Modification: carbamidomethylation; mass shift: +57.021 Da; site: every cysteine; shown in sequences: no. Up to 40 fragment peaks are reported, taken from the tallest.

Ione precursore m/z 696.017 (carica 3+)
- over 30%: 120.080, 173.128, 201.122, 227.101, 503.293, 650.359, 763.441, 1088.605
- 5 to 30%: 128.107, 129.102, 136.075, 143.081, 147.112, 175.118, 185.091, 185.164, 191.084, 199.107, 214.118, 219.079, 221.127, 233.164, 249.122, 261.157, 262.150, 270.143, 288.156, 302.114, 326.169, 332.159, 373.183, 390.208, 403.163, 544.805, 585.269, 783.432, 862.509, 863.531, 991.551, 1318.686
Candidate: SISMTTFTEPEVLFLQSR
Confidence: 99%
Modifications: none | Elemental formula: C93H148N22O30S | Calculated monoisotopic mass: 2085.0452 Da | Matched intensity: 85% | Protein match: Arf-GAP domain and FG repeat-containing protein 2 (Agfg2, Q80WC7) | Protein positions: 85-102 | Precursor neutral mass: 2085.029 Da
Fragment matches: 120.080 imm. F, 173.128 a2+, 175.118 y1+, 191.084 int(SM-CO), 199.107 int(EP-CO), 201.122 b2+, 219.079 int(SM), 221.127 int(TF-CO), 227.101 int(EP), 233.164 int(LF-CO), 249.122 int(TF), 261.157 int(LF), 262.150 y2+, 270.143 b3-H2O+, 288.156 b3+, 326.169 int(PEV), 373.183 y3-NH3+, 390.208 y3+, 503.293 y4+, 544.805 y9++, 650.359 y5+, 763.441 y6+, 862.509 y7+, 991.551 y8+, 1088.605 y9+, 1318.686 y11+

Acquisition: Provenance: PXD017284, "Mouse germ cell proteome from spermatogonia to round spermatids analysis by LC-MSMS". The sample comes from Mus musculus. The sample: material: male germ cells; fraction: fraction 4. Proteins were digested with trypsin. The instrument in this experiment was Q Exactive HF; ions were fragmented by HCD.